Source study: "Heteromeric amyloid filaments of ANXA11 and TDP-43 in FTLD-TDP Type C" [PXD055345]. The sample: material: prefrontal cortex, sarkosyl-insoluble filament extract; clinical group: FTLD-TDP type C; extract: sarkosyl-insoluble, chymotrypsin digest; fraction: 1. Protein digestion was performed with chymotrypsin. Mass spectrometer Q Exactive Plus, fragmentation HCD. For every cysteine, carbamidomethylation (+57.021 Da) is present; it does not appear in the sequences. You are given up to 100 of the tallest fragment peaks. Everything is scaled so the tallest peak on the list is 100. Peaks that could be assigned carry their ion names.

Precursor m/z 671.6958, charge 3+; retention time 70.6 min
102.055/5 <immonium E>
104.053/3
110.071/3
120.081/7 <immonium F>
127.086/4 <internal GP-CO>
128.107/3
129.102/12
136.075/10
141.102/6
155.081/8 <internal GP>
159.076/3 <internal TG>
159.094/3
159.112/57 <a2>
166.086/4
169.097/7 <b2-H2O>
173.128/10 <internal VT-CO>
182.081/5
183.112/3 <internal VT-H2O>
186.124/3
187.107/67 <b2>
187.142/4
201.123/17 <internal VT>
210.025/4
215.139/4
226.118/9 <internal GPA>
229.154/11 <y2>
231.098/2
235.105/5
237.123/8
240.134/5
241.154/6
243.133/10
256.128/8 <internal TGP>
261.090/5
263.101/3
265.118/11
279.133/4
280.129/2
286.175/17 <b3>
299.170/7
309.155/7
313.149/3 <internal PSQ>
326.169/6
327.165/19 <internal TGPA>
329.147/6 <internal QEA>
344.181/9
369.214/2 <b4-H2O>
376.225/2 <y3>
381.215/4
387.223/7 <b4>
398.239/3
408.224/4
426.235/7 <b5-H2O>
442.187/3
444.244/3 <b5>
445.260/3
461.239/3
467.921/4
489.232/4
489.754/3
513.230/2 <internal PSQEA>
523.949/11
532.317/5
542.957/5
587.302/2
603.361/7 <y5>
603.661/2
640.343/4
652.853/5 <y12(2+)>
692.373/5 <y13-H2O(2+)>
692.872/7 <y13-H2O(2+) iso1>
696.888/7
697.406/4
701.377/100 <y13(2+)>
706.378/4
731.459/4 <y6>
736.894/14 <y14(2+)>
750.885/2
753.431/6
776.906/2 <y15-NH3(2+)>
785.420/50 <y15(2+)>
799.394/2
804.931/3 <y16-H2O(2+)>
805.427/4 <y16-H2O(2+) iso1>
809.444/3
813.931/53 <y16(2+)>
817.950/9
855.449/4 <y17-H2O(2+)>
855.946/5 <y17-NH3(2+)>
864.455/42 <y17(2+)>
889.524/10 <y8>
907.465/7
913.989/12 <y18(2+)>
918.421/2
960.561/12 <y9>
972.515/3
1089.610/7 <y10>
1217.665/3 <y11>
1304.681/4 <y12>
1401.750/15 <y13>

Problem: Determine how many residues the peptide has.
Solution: The peptide is 20 residues long.

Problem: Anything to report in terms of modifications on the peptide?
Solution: No modification to report.

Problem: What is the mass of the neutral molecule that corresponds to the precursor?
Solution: Neutral mass = 3 × (m/z − 1.00728) = 2012.066 Da.

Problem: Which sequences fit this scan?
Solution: SVVTGPAPSQEAGTKARFPL, confident

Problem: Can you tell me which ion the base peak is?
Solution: The ion observed at m/z 701.377 is y13(2+). It represents the last 13 residues (PSQEAGTKARFPL), charge 2+.

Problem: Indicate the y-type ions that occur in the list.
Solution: y2, y3, y5, y6, y8, y9, y10, y11, y12, y13, y14, y15, y16, y17 and y18.